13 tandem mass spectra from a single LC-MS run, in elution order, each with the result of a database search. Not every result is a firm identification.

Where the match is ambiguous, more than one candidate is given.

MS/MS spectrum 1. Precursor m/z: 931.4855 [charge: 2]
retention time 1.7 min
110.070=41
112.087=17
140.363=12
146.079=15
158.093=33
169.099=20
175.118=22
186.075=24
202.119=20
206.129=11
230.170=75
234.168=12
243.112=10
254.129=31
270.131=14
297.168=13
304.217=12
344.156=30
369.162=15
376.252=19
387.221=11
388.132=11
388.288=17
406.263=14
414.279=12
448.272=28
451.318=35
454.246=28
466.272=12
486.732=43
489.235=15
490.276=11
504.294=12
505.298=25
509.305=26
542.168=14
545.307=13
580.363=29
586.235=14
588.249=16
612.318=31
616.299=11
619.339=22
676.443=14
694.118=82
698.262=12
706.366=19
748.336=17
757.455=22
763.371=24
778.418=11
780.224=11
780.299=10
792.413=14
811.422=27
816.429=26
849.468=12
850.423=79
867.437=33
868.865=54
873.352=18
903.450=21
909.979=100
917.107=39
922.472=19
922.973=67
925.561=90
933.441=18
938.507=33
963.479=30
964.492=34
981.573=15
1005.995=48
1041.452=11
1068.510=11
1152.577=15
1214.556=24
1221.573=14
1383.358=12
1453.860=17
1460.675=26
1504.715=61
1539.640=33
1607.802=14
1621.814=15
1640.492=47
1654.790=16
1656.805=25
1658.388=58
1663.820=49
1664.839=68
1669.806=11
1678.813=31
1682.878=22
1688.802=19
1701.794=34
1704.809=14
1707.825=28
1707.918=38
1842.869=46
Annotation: 451.318 (y1 +K[TMTpro]), 580.363 (y2 +E), 376.252 (b1 +[TMTpro]-A), 505.298 (b2 +E), 763.371 (b4 +EE), 850.423 (b5 +S), 922.472 (prec-NH3^2), 112.087 (imm(R-NH3)), 922.973 (prec-NH3^2 13C)
Hits:
1) [TMTpro]-AEEESRSTSEK[TMTpro] isolated at M+1 | speculative, 35%

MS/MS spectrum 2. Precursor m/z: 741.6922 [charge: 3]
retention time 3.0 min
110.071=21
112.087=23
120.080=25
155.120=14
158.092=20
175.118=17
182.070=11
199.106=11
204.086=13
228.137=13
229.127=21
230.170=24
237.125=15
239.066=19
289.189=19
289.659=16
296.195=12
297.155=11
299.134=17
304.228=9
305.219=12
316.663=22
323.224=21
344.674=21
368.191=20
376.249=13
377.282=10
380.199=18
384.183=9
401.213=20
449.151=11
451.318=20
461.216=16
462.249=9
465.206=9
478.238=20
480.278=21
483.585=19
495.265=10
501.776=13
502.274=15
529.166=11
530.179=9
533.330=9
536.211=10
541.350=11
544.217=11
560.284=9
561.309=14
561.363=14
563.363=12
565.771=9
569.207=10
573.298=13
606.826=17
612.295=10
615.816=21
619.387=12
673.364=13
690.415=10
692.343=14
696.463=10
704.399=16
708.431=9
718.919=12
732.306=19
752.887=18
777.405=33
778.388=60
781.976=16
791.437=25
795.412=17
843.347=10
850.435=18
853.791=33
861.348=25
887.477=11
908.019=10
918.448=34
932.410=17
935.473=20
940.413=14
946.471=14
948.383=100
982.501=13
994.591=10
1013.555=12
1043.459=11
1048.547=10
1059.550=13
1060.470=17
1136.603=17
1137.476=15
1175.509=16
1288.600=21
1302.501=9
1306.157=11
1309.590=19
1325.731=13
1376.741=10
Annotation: 175.118 (y1 +R), 401.213 (y3 +PE), 732.306 (y6 +GNC[Carbamidomethyl]), 861.348 (y7 +E), 948.383 (y8 +S), 778.388 (b5), 158.092 (y1-NH3), 384.183 (y3-NH3), 544.217 (y4-NH3), 1043.459 (y9-H2O), 112.087 (imm(R-NH3))
Hits:
1) [TMTpro]-EESGARIN[Deamidated]ISEGNC[Carbamidomethyl]PER | fair, 80%
2) [TMTpro]-EESGARINISEGNC[Carbamidomethyl]PER isolated at M+1 | speculative, 10%
Either deamidation, or the instrument picked a heavier isotope.

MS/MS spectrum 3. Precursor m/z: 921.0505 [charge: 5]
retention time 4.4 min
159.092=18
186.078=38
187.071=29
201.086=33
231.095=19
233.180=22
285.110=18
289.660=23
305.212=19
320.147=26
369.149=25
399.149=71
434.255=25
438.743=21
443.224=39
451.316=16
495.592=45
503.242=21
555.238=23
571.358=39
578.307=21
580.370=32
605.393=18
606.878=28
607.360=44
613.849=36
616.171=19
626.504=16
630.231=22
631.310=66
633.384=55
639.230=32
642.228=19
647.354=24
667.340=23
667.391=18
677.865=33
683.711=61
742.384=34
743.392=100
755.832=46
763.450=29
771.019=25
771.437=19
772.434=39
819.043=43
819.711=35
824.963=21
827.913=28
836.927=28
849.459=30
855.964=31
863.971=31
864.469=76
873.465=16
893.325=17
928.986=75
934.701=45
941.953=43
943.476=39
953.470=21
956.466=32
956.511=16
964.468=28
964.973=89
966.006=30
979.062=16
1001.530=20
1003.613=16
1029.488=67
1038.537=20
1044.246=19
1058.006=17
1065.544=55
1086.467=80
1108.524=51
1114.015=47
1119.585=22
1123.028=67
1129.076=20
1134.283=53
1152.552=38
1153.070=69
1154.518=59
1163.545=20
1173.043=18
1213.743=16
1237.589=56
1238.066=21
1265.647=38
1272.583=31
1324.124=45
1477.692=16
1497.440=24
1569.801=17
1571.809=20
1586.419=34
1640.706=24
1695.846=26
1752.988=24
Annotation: 451.316 (y1 +K[TMTpro]), 580.370 (y2 +E), 571.358 (y4^2 +K[TMTpro]E), 606.878 (y5^2 +A), 771.437 (y8^2 +EAE), 864.469 (y10^2 +GE), 928.986 (y11^2 +E), 1129.076 (y15^2), 434.255 (b1 +[TMTpro]-E), 578.307 (b3 +GS), 613.849 (b6^2 +SEK[TMTpro]), 964.468 (b12^2), 1272.583 (b18^2), 855.964 (y10-NH3^2), 1163.545 (b16-H2O^2), 305.212 (whole tag), 964.973 (b12^2 13C)
Hits:
1) [TMTpro]-EGSSEK[TMTpro]EEGEQEEGETEAEAEGEEAEAK[TMTpro]EEK[TMTpro] isolated at M+1 | good, 90%
PTMs: a TMTpro tag on the N-terminus, a TMTpro tag on K6, a TMTpro tag on K28 and a TMTpro tag on K31
Molecular formula: C165[13C]28H307N39[15N]8O80
Backbone bonds with an ion: 13 of 30
Protein: Neurofilament medium polypeptide (NEFM, P07197)
Taxon: Homo sapiens

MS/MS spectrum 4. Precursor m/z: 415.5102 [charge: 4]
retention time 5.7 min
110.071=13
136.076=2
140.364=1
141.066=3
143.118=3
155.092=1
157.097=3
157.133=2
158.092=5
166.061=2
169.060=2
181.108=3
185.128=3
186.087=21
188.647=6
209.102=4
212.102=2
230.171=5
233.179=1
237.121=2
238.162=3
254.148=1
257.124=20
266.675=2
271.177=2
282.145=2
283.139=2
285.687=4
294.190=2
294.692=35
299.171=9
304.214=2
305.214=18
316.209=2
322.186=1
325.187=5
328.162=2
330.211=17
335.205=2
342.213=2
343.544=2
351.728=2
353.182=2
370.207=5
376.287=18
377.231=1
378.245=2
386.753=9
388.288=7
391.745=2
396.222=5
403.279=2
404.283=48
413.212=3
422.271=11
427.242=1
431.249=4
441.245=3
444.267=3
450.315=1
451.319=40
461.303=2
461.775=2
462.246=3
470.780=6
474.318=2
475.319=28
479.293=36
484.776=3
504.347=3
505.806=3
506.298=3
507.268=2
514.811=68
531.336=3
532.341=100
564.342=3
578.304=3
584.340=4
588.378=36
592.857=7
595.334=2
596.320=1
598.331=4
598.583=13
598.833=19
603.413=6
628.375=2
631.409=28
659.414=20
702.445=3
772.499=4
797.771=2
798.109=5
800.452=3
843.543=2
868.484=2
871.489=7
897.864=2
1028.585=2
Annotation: 451.319 (y1 +K[TMTpro]), 588.378 (y2 +H), 294.692 (y2^2), 659.414 (y3 +A), 330.211 (y3^2), 772.499 (y4 +L), 386.753 (y4^2), 843.543 (y5 +A), 422.271 (y5^2), 479.293 (y6^2 +N), 514.811 (y7^2 +A), 343.544 (y7^3), 564.342 (y8^2 +V), 592.857 (y9^2 +G), 628.375 (y10^2 +A), 404.283 (b1 +[TMTpro]-V), 475.319 (b2 +A), 532.341 (b3 +G), 631.409 (b4 +V), 702.445 (b5 +A), 470.780 (y6-NH3^2), 506.298 (y7-NH3^2), 584.340 (y9-NH3^2), 376.287 (a1), 504.347 (a3), 603.413 (a4), 157.097 (internal GV), 157.133 (internal AL-CO), 158.092 (internal AN-CO), 181.108 (internal AH-CO), 185.128 (internal AL), 186.087 (internal AN), 209.102 (internal AH), 257.124 (internal ANA), 299.171 (internal NAL), 322.186 (internal LAH), 370.207 (internal ANAL), 110.071 (imm(H)), 305.214 (whole tag)
Hits:
1) [TMTpro]-VAGVANALAHK[TMTpro] | firm, 99%
PTMs: a TMTpro tag on the N-terminus and a TMTpro tag on K11
Molecular formula: C62[13C]14H129N17[15N]4O19
Backbone bonds with an ion: 10 of 10

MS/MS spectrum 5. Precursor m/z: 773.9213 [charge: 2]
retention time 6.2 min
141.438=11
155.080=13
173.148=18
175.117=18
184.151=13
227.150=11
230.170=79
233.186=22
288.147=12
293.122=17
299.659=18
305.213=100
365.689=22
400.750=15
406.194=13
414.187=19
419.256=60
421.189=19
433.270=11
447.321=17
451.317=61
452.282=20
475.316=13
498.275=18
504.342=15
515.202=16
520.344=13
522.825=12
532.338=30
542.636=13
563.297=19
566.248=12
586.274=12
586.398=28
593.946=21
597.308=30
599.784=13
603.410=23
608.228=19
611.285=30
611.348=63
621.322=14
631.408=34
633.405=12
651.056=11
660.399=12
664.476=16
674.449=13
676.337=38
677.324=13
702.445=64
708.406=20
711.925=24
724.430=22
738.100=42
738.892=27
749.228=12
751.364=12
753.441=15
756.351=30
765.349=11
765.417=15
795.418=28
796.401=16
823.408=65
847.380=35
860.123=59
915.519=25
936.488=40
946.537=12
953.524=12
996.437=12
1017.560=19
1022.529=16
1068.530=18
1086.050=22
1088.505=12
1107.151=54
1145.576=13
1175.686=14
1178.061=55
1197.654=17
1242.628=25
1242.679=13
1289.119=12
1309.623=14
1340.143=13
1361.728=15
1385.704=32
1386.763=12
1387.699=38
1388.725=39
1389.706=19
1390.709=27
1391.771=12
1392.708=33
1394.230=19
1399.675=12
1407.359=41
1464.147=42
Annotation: 451.317 (y1 +K[TMTpro]), 611.348 (y2 +C[Carbamidomethyl]), 724.430 (y3 +I), 1145.576 (y6 +C[Carbamidomethyl]NF), 676.337 (b3 +[TMTpro]-PC[Carbamidomethyl]N), 823.408 (b4 +F), 936.488 (b5 +I), 305.213 (whole tag)
Hits:
1) [TMTpro]-PC[Carbamidomethyl]NFIC[Carbamidomethyl]K[TMTpro] | tentative, 50%

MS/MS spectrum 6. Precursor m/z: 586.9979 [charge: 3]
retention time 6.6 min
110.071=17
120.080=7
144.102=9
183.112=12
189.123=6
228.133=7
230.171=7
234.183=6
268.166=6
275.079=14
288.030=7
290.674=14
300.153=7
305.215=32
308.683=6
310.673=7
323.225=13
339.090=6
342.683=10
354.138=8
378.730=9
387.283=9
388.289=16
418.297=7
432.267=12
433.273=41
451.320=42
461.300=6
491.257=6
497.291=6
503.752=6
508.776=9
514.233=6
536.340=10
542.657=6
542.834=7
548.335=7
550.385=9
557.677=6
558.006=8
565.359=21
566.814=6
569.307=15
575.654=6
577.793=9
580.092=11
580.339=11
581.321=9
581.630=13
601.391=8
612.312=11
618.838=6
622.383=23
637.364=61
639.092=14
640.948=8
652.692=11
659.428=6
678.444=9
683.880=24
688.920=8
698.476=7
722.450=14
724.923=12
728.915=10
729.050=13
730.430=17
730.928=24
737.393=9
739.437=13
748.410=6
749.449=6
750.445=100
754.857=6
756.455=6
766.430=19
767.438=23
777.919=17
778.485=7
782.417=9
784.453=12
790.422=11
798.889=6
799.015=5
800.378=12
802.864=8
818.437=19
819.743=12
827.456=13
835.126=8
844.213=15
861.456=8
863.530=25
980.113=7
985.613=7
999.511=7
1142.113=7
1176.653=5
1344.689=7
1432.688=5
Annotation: 451.320 (y1 +K[TMTpro]), 565.359 (y2 +N), 622.383 (y3 +G), 782.417 (y4 +C[Carbamidomethyl]), 433.273 (b1 +[TMTpro]-Q), 580.339 (b2 +F), 637.364 (b3 +G), 750.445 (b4 +L), 863.530 (b5 +I), 548.335 (y2-NH3), 722.450 (a4), 581.321 (prec-NH3^3), 120.080 (imm(F)), 305.215 (whole tag)
Hits:
1) [TMTpro]-QFGLINC[Carbamidomethyl]GNK[TMTpro] | firm, 99%
PTMs: a TMTpro tag on the N-terminus, carbamidomethylation on C7 and a TMTpro tag on K10
Molecular formula: C65[13C]14H129N17[15N]4O21S
Backbone bonds with an ion: 9 of 9
Protein: Fascin (FSCN1, Q16658)
Taxon: Homo sapiens

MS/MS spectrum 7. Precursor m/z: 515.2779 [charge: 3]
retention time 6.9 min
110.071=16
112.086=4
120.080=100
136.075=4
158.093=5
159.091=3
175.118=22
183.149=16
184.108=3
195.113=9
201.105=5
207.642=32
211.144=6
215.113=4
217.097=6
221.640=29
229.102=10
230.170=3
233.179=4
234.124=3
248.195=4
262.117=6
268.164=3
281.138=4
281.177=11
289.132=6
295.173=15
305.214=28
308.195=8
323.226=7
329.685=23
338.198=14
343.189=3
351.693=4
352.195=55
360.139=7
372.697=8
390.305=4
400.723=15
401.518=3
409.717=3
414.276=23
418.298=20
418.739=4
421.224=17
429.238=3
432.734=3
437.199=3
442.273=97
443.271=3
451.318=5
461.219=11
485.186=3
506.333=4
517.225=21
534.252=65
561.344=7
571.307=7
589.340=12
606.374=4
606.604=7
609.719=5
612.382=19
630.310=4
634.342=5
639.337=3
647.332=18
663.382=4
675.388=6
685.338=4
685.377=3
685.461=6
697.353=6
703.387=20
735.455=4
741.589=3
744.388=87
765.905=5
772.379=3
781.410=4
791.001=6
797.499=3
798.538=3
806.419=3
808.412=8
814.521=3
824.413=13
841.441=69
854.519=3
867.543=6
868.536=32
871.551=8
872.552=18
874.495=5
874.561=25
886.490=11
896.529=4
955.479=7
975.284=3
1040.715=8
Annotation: 175.118 (y1 +R), 437.199 (y3 +MM), 534.252 (y4 +P), 647.332 (y5 +L), 744.388 (y6 +P), 372.697 (y6^2), 841.441 (y7 +P), 421.224 (y7^2), 955.479 (y8 +N), 442.273 (b1 +[TMTpro]-H), 221.640 (b1^2), 589.340 (b2 +F), 295.173 (b2^2), 703.387 (b3 +N), 352.195 (b3^2), 400.723 (b4^2 +P), 158.093 (y1-NH3), 289.132 (y2-NH3), 517.225 (y4-NH3), 630.310 (y5-NH3), 824.413 (y7-NH3), 685.377 (b3-H2O), 343.189 (b3-H2O^2), 414.276 (a1), 561.344 (a2), 675.388 (a3), 183.149 (internal PL-CO), 195.113 (internal PP), 201.105 (internal PM-CO), 211.144 (internal PL), 229.102 (internal PM), 234.124 (internal FN-CO), 262.117 (internal FN), 308.195 (internal PPL), 360.139 (internal PMM), 110.071 (imm(H)), 112.086 (imm(R-NH3)), 120.080 (imm(F)), 305.214 (whole tag)
Hits:
1) [TMTpro]-HFNPPLPMMR | firm, 99%
PTMs: a TMTpro tag on the N-terminus
Molecular formula: C64[13C]7H111N17[15N]2O15S2
Backbone bonds with an ion: 8 of 9
Protein: Amine oxidase [flavin-containing] B (MAOB, P27338)
Taxon: Homo sapiens

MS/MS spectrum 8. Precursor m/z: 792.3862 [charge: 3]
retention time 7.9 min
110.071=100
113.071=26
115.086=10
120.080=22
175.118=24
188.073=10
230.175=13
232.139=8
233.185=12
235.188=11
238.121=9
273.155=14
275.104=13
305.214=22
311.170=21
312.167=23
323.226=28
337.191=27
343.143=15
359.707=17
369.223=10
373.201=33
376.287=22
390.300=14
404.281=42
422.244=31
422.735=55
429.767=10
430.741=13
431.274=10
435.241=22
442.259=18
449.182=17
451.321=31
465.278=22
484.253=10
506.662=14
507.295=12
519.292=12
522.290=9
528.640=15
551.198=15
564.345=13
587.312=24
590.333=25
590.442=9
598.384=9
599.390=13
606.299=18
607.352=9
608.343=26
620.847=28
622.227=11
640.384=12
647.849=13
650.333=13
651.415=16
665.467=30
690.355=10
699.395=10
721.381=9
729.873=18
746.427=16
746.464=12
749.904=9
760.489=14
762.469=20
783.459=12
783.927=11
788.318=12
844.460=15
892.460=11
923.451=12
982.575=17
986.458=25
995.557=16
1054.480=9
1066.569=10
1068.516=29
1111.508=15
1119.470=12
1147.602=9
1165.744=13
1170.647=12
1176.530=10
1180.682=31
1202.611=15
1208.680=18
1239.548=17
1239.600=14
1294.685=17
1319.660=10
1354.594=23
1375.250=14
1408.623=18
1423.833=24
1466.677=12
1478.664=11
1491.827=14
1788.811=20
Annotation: 175.118 (y1 +R), 606.299 (y5), 507.295 (b2 +[TMTpro]-AM), 608.343 (b3 +T), 373.201 (b4^2 +H), 844.460 (b5 +V), 422.735 (b5^2), 729.873 (b11^2), 1239.548 (y11-CH4SO), 1466.677 (y13-CH4SO), 590.333 (b3-H2O), 110.071 (imm(H)), 305.214 (whole tag)
Hits:
1) [TMTpro]-AMTHVINQGMAM[Oxidation]YWGTSR isolated at M+1 | tentative, 45%
2) [TMTpro]-AMTHVINQGM[Oxidation]AMYWGTSR isolated at M+1 | speculative, 10%
These differ only in where the modification sits.

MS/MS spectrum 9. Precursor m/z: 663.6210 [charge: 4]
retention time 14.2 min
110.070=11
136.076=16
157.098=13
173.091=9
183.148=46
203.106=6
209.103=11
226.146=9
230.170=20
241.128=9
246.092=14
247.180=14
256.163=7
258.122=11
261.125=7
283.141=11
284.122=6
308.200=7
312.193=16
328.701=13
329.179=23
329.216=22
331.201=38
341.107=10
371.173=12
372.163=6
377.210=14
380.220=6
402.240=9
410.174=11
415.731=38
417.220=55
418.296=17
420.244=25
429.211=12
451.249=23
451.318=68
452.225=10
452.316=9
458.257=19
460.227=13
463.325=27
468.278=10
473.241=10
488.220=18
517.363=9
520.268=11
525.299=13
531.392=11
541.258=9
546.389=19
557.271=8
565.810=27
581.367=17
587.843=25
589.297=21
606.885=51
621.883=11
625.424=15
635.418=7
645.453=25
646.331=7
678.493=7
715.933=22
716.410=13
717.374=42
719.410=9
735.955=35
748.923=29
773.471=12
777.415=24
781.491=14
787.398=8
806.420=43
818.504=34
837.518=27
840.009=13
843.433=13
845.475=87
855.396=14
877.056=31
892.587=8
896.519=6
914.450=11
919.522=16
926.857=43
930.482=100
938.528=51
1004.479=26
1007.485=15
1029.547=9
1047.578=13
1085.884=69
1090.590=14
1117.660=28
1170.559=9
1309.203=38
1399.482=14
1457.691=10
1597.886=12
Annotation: 451.318 (y1 +K[TMTpro]), 312.193 (y3^2 +DG), 420.244 (b1 +[TMTpro]-D), 646.331 (b3 +PE), 717.374 (b4 +A), 1029.547 (b7 +LAQ), 719.410 (y4-H2O)
Hits:
1) [TMTpro]-DPEALAQLM[Oxidation]LSIPLTNDGK[TMTpro] isolated at M+1 | speculative, 30%

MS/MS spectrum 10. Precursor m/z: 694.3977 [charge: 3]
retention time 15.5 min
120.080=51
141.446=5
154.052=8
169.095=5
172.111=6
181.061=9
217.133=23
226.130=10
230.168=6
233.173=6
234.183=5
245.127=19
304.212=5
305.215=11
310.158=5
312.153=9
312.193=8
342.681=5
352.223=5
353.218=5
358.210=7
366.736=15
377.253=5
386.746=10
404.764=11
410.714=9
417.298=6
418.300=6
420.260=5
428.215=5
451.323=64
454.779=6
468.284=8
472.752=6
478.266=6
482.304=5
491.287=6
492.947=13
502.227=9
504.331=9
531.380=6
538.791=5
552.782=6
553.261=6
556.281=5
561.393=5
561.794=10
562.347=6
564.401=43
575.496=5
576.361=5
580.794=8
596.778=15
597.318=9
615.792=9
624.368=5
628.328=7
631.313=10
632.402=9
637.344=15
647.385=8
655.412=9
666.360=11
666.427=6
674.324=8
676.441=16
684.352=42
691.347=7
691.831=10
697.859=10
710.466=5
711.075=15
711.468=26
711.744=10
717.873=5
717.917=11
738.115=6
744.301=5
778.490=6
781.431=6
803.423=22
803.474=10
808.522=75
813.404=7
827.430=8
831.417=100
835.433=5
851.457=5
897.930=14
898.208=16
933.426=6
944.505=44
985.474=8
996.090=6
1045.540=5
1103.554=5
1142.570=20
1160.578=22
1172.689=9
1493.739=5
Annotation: 451.323 (y1 +K[TMTpro]), 564.401 (y2 +L), 711.468 (y3 +F), 808.522 (y4 +P), 404.764 (y4^2), 597.318 (b2 +[TMTpro]-YE), 684.352 (b3 +S), 831.417 (b4 +F), 944.505 (b5 +I), 1160.578 (b7 +ES), 813.404 (b4-H2O), 1142.570 (b7-H2O), 803.423 (a4), 217.133 (internal PF-CO), 245.127 (internal PF), 358.210 (internal LPF), 120.080 (imm(F)), 305.215 (whole tag)
Hits:
1) [TMTpro]-YESFIESLPFLK[TMTpro] | firm, 99%
PTMs: a TMTpro tag on the N-terminus and a TMTpro tag on K12
Molecular formula: C88[13C]14H155N15[15N]4O26
Backbone bonds with an ion: 9 of 11
Protein: cAMP-dependent protein kinase type II-beta regulatory subunit (PRKAR2B, P31323)
Taxon: Homo sapiens

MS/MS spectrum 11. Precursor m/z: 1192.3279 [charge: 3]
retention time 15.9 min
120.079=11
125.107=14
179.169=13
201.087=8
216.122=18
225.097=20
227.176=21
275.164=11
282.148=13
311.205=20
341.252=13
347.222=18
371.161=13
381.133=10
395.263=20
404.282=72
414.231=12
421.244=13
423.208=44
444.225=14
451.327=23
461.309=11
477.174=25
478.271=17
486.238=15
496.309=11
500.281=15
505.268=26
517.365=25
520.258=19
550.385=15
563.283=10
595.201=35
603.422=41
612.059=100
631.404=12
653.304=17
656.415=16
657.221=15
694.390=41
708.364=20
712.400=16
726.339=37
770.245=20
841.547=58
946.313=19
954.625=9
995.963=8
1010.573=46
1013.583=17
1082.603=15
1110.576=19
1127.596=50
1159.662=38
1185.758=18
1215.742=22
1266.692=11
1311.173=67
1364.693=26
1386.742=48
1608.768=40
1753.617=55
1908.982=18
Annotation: 550.385 (y2 +VK[TMTpro]), 1127.596 (y8), 404.282 (b1 +[TMTpro]-V), 517.365 (b2 +L), 631.404 (b3 +N), 841.547 (b5 +PL), 954.625 (b6 +L), 1159.662 (b18^2), 1110.576 (y8-NH3), 395.263 (internal PALI), 120.079 (imm(F))
Hits:
1) [TMTpro]-VLNPLLPYGPALIEHC[Carbamidomethyl]LLENGFSGN[Deamidated]VK[TMTpro] isolated at M+1 | tentative, 50%
2) [TMTpro]-VLNPLLPYGPALIEHC[Carbamidomethyl]LLEN[Deamidated]GFSGNVK[TMTpro] isolated at M+1 | speculative, 30%

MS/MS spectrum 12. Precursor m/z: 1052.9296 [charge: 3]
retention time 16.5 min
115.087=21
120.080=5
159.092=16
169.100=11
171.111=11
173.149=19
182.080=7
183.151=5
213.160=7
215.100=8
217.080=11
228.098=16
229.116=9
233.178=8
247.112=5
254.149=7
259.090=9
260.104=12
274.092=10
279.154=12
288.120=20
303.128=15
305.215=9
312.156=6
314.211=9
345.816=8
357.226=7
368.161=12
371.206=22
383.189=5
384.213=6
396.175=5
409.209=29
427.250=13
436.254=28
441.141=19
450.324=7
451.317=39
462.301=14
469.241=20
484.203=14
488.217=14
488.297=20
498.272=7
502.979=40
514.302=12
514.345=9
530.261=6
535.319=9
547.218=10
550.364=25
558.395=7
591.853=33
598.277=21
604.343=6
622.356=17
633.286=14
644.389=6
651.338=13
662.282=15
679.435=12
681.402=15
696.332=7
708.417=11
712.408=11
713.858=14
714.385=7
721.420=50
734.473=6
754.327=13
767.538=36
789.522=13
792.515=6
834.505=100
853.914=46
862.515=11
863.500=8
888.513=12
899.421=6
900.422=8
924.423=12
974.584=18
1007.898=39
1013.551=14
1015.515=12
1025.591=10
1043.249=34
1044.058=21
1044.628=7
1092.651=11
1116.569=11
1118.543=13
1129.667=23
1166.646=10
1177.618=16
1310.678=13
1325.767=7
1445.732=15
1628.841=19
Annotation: 451.317 (y1 +K[TMTpro]), 679.435 (y3 +VE), 792.515 (y4 +L), 436.254 (b1 +[TMTpro]-M), 535.319 (b2 +V), 622.356 (b3 +S), 721.420 (b4 +V), 834.505 (b5 +L), 1044.628 (b7 +PI), 604.343 (b3-H2O), 120.080 (imm(F)), 305.215 (whole tag)
Hits:
1) [TMTpro]-MVSVLPIFRSEN[Deamidated]AVVDGPFLVEK[TMTpro] isolated at M+1 | fair, 70%
2) [TMTpro]-MVSVLPIFRSENAVVDGPFLVEK[TMTpro] isolated at M+2 | speculative, 20%
Either deamidation, or the instrument picked a heavier isotope.
Protein: NHL repeat-containing protein 2 (NHLRC2, Q8NBF2)
Taxon: Homo sapiens

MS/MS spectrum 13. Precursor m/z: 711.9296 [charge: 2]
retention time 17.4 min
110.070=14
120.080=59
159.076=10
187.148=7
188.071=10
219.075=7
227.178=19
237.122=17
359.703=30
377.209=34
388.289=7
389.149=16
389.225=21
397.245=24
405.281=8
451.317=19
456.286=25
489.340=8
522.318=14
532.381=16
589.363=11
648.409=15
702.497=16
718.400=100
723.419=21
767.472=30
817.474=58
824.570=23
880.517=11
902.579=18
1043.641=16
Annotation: 589.363 (b3 +[TMTpro]-GNL), 718.400 (b4 +E), 817.474 (b5 +V), 1043.641 (b7 +LL), 120.080 (imm(F))
Hits:
1) [TMTpro]-GNLEVLLFTI | tentative, 60%

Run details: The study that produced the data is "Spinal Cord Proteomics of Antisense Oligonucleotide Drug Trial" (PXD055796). Taxon: Homo sapiens. Recorded for this sample: run type: fraction series; material: spinal cord tissue; extract: high-pH reversed-phase peptide fraction; fraction: 23. For digestion, trypsin was used. Acquisition details: instrument Orbitrap Astral, fragmentation HCD.